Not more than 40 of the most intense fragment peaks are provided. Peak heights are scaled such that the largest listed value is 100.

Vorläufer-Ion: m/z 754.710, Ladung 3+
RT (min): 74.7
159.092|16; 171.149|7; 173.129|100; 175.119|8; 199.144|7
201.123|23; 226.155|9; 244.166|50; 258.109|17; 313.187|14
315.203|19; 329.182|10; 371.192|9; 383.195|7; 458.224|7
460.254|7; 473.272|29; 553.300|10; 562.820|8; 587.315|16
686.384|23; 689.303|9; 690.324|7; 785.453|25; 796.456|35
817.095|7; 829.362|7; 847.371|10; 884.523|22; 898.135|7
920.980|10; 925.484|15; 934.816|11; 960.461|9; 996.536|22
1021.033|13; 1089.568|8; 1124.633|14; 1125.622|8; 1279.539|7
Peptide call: GHFEAFGTLTDCVVVVNPQTK
Conf.: good, 90%
Calculated mass: 2261.1151 Da | Protein match: Heterogeneous nuclear ribonucleoprotein A0 (Hnrnpa0, Q9CX86) | Organism: Mus musculus | Observed mass: 2261.108 Da | Order not fixed by the main ion series: G1-F6, G7-T8, T10-C12, P18-K21
What each peak is:
159.092|16 "unknown"; 171.149|7 "unknown"; 173.129|100 "unknown"; 175.119|8 "unknown"; 199.144|7 "unknown"
201.123|23 "unknown"; 226.155|9 "unknown"; 244.166|50 "unknown"; 258.109|17 "unknown"; 313.187|14 "internal VVN"
315.203|19 "unknown"; 329.182|10 "unknown"; 371.192|9 "unknown"; 383.195|7 "unknown"; 458.224|7 "unknown"
460.254|7 "unknown"; 473.272|29 "y4+"; 553.300|10 "unknown"; 562.820|8 "unknown"; 587.315|16 "y5+"
686.384|23 "y6+"; 689.303|9 "b6+"; 690.324|7 "unknown"; 785.453|25 "y7+"; 796.456|35 "unknown"
817.095|7 "unknown"; 829.362|7 "b8-H2O+"; 847.371|10 "b8+"; 884.523|22 "y8+"; 898.135|7 "unknown"
920.980|10 "unknown"; 925.484|15 "unknown"; 934.816|11 "unknown"; 960.461|9 "b9+"; 996.536|22 "unknown"
1021.033|13 "unknown"; 1089.568|8 "unknown"; 1124.633|14 "unknown"; 1125.622|8 "unknown"; 1279.539|7 "b12+"

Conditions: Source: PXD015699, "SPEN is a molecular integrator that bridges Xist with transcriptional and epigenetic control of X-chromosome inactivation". organism=Mus musculus. Enzymatic digestion was performed using trypsin. Tandem mass spectra were obtained on Q Exactive HF-X by means of HCD fragmentation.